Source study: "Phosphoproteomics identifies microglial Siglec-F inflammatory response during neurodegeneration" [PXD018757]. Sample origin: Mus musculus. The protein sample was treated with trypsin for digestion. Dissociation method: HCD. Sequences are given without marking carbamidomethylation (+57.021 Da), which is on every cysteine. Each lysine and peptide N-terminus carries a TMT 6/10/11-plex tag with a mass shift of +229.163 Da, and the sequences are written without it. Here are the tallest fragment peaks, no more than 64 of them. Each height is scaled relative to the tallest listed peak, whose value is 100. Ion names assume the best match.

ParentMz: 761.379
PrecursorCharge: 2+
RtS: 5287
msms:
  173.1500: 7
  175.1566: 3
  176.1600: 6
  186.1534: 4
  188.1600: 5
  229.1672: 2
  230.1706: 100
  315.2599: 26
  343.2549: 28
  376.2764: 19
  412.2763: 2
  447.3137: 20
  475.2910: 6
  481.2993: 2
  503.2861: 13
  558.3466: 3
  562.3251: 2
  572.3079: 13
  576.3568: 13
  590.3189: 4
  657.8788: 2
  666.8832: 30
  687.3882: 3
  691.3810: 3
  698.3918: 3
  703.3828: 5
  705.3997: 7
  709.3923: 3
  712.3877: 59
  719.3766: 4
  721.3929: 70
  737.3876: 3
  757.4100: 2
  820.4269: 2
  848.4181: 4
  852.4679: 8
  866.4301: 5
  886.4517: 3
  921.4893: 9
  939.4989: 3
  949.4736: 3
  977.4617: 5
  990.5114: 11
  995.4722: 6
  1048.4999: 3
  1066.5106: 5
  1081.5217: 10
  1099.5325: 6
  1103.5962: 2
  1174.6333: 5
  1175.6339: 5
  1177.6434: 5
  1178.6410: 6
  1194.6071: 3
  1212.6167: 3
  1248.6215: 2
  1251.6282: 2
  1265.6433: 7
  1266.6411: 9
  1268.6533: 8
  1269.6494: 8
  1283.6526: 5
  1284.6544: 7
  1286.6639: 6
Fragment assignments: 230.1706 = cleaved tag | 315.2599 = a1+ | 343.2549 = b1+ | 376.2764 = y1+ | 447.3137 = y2+ | 475.2910 = a2+ | 503.2861 = b2+ | 558.3466 = y3-H2O+ | 572.3079 = b3-H3PO4+ | 576.3568 = y3+ | 687.3882 = y4-H2O+ | 705.3997 = y4+ | 712.3877 = p-H3PO4++ | 719.3766 = b4-H3PO4+ | 848.4181 = b5-H3PO4+ | 852.4679 = y5+ | 921.4893 = y6-H3PO4+ | 977.4617 = b6-H3PO4+ | 1048.4999 = b7-H3PO4+ | 1081.5217 = y7-H3PO4+
Best hit: ICS[Phospho]FEEAK
Confidence: 0.99
Modified residues: phosphorylation on S3
Elemental formula: C58[13C]8H107N12[15N]2O22PS
Calculated mass: 1520.7352 Da
Source protein: Serine/threonine-protein phosphatase 2B catalytic subunit beta isoform (Ppp3cb, P48453)
Residues: 477-484
Organism: Mus musculus
Order not shown by the fragments: none